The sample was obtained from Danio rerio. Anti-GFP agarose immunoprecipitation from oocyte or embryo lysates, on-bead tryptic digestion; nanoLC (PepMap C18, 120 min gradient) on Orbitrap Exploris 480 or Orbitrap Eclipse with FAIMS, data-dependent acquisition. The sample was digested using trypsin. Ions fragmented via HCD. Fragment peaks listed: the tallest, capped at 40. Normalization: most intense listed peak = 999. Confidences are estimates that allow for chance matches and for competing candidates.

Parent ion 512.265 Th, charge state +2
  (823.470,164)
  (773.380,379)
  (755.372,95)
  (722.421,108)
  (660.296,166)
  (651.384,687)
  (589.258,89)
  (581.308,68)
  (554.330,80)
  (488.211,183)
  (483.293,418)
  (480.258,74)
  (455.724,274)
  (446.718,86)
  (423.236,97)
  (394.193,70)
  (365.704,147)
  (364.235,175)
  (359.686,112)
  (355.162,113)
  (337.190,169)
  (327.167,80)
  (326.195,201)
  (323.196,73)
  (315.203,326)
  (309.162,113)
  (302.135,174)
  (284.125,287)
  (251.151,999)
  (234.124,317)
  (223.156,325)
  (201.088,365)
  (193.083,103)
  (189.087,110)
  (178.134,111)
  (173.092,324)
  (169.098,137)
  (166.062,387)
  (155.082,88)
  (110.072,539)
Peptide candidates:
1) LHLATHGTSS [99%]
Mods: none
Elemental formula: C43H70N14O15
Calculated monoisotopic mass: 1022.5145 Da
Share of listed intensity explained: 49%
Cleavages seen: 8 of 9
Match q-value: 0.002
Protein match: Wilms tumor protein homolog (42sp43, A0A8M1NDU3)
Position in protein: 129-138
Species: Danio rerio
Peptide ends: one end was not made by the enzyme
Order not shown by the fragments: none
Marked peaks:
110.07,immonium H
155.08,internal AT-H2O
173.09,internal AT
189.09,internal TS
193.08,y2
223.16,a2
251.15,b2
337.19,b6 2+
364.24,b3
365.70,b7 2+
423.24,internal HLAT
446.72,y9-H2O 2+
455.72,y9 2+
488.21,y5
589.26,y6
660.30,y7
755.37,y8-H2O
773.38,y8